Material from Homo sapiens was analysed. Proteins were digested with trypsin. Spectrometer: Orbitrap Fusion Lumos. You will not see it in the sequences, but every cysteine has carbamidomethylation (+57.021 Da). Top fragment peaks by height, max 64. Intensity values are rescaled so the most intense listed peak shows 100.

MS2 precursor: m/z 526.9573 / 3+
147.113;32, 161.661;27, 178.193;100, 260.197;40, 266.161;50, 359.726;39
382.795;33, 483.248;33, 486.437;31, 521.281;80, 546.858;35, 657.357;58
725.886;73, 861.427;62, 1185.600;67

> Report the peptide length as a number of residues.
13 residues in total.

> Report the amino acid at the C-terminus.
Lysine (K)

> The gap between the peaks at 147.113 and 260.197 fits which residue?
Observed difference: 113.084. Matching residue: leucine or isoleucine (L/I). Residue mass: 113.084.

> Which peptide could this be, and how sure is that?
  KHKPQVSQQEELK (99%)

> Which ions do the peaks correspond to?
147.113 is y1, 260.197 is y2, 861.427 is y7, 1185.600 is y10, 657.357 is y11²⁺, 725.886 is y12²⁺, 266.161 is b2, 359.726 is b6²⁺, 521.281 is p-NH3³⁺

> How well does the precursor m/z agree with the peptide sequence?
Error -1.6 ppm vs. calculated m/z 526.9581.

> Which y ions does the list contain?
y1, y2, y7, y10, y11 and y12.

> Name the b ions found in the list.
b2 and b6.